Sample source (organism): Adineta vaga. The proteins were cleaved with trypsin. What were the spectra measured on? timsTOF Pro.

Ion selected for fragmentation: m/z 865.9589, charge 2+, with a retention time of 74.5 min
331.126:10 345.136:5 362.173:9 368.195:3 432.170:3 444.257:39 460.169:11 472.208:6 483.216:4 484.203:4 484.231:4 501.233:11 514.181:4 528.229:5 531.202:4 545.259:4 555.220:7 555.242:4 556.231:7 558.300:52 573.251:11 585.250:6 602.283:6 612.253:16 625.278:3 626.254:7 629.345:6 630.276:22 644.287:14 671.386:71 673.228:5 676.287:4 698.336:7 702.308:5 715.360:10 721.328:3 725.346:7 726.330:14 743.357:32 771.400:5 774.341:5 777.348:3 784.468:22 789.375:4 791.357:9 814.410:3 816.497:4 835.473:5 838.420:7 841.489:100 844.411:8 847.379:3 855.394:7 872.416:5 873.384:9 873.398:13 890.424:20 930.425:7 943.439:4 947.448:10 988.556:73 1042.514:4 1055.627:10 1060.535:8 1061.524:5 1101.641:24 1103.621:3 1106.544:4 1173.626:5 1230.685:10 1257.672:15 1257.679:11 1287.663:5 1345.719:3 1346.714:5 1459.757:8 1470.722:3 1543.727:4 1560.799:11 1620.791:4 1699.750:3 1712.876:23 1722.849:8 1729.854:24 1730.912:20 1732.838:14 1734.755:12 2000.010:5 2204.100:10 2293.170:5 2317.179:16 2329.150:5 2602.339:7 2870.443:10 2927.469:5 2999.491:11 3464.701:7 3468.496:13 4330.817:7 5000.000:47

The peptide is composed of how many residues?
The peptide has 16 residues.

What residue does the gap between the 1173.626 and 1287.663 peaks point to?
The gap amounts to 114.037; the matching residue is asparagine (N) at residue mass 114.043.

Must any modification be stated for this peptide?
Negative.

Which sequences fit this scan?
{"AVTNDELFGIINPATR": "99%"}

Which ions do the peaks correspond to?
444.257 y4
558.300 y5
671.386 y6
784.468 y7
841.489 y8
988.556 y9
1101.641 y10
1230.685 y11
1345.719 y12
1459.757 y13
1560.799 y14
501.233 b5
630.276 b6
743.357 b7
890.424 b8
947.448 b9
1060.535 b10
1173.626 b11
1287.663 b12
368.195 b4-H2O
483.216 b5-H2O
484.203 b5-NH3
725.346 b7-H2O
726.330 b7-NH3
872.416 b8-H2O
873.398 b8-NH3
930.425 b9-NH3
1042.514 b10-H2O
602.283 a6
715.360 a7
1730.912 precursor
331.126 int. TND
460.169 int. TNDE

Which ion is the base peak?
m/z 841.489 is labelled y8, which refers to the last 8 residues (GIINPATR), charge 1+.

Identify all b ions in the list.
b5, b6, b7, b8, b9, b10, b11 and b12.

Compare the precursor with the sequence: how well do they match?
m/z (calc) = 865.9572; error = +1.9 ppm.

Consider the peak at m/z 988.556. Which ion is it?
m/z 988.556 is labelled y9, which refers to the last 9 residues (FGIINPATR), charge 1+.